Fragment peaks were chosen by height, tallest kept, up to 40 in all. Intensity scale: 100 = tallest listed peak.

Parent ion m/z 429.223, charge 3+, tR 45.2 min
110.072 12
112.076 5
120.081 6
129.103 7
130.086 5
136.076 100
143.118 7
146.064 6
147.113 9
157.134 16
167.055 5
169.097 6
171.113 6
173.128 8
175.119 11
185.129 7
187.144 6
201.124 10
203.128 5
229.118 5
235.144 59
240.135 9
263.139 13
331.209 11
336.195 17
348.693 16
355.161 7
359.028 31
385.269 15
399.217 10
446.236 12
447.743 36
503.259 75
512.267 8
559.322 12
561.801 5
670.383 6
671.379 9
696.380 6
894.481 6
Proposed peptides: {"YVEPTHIDGVR": "99%"}
Molecular formula: C57H88N16O18; Intensity explained: 67%; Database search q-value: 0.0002; Source protein: Propionyl-CoA carboxylase alpha chain, mitochondrial (WBGene00113354, A0A2A6BGC9); Species: Pristionchus pacificus; Neutral mass: 1284.647 Da
Ion assignments: 110.072 Imm-H; 136.076 Imm-Y; 175.119 y1; 201.124 internal VE-CO; 229.118 internal VE; 235.144 a2; 263.139 b2; 331.209 y3; 348.693 y6^2+; 399.217 y7^2+; 446.236 y4; 447.743 y8^2+; 503.259 y9-H2O^2+; 512.267 y9^2+; 559.322 y5; 561.801 y10^2+; 696.380 y6; 894.481 y8

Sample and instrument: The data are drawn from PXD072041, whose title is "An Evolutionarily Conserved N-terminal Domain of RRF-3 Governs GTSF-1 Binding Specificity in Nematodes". Organisms in this study: Caenorhabditis briggsae and Pristionchus pacificus. The sample: material: whole animals (gravid adults); genotype: wild type; treatment: IgG control (rabbit IgG); time: adult; extract: immunoprecipitation. Digestion protease: trypsin. Which instrument and fragmentation? Q Exactive Plus and HCD.